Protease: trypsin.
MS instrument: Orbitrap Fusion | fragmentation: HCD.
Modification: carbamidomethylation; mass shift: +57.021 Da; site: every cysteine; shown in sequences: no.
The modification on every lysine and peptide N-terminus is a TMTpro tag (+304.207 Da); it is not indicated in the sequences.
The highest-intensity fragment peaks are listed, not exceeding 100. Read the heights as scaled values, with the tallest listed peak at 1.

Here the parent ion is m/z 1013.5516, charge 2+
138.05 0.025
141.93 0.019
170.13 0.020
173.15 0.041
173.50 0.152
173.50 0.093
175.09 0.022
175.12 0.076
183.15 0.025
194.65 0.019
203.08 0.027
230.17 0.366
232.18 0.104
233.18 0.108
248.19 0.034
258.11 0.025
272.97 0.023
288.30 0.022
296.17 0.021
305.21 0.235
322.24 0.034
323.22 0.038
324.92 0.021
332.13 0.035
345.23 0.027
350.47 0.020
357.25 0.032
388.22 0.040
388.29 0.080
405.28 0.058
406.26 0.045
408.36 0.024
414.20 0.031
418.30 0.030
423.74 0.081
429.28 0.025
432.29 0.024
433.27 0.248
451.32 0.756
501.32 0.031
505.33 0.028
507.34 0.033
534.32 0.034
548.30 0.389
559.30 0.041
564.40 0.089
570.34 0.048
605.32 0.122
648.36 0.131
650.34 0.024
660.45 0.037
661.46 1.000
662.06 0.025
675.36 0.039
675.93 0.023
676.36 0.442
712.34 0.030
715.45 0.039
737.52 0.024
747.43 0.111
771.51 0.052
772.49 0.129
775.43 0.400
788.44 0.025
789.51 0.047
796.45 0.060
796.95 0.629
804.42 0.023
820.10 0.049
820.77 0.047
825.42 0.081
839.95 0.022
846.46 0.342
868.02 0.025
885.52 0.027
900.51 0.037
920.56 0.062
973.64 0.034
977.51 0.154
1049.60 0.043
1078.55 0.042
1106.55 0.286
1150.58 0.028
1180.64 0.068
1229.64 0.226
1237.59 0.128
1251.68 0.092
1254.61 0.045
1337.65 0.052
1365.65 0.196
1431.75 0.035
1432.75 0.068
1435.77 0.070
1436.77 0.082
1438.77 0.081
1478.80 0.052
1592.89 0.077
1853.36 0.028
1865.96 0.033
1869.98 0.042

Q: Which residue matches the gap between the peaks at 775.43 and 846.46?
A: They sit 71.03 apart, and that matches alanine (A) (residue mass 71.04).

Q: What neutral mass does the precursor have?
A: Applying (m/z − 1.00728) × 2 yields 2025.089 Da.

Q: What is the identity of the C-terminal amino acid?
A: It is lysine (K).

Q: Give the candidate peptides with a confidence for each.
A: QDGAVAMEMQPLK - firm, 99%

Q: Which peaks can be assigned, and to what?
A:
175.09	int AM-28
203.08	int AM
305.21	whole tag
332.13	int AME
405.28	a1
433.27	b1
451.32	y1
548.30	b2
564.40	y2
605.32	b3
648.36	a4
661.46	y3
676.36	b4
747.43	a5
771.51	y4-18
772.49	y4-17
775.43	b5
789.51	y4
846.46	b6
920.56	y5
977.51	b7
1049.60	y6
1078.55	a8
1106.55	b8
1180.64	y7
1237.59	b9
1251.68	y8
1337.65	a10
1365.65	b10
1478.80	y11

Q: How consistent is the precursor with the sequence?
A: The calculated m/z is 1013.5515, so the error is +0.1 ppm.

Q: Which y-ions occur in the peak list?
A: y1, y2, y3, y4, y5, y6, y7, y8 and y11.

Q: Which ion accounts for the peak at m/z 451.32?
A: m/z 451.32 is labelled y1, which refers to the last residue (K), charge 1+.

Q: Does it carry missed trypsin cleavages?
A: None were missed.